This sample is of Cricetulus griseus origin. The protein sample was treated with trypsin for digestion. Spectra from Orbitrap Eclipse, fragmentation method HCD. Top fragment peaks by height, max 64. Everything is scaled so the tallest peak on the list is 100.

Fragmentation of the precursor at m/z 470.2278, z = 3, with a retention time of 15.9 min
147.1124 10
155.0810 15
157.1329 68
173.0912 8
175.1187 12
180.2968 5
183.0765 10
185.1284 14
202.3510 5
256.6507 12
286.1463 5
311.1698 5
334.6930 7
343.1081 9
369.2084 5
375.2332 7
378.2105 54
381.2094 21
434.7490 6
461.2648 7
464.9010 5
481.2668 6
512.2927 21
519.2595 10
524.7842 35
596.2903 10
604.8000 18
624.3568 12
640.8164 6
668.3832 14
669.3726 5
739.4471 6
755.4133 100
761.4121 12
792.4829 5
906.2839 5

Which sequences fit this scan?
EAC[+57.0215]SSIHVNHVR
ID confidence: 99%
Next best: none found

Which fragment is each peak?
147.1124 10 ?
155.0810 15 ?
157.1329 68 ?
173.0912 8 a2
175.1187 12 y1
180.2968 5 ?
183.0765 10 b2-H2O
185.1284 14 ?
202.3510 5 ?
256.6507 12 ?
286.1463 5 ?
311.1698 5 ?
334.6930 7 ?
343.1081 9 b3-H2O
369.2084 5 ?
375.2332 7 ?
378.2105 54 ?
381.2094 21 y6++
434.7490 6 ?
461.2648 7 ?
464.9010 5 ?
481.2668 6 y8++
512.2927 21 ?
519.2595 10 ?
524.7842 35 y9++
596.2903 10 y10-NH3++
604.8000 18 y10++
624.3568 12 y5
640.8164 6 ?
668.3832 14 ?
669.3726 5 ?
739.4471 6 ?
755.4133 100 ?
761.4121 12 y6
792.4829 5 ?
906.2839 5 ?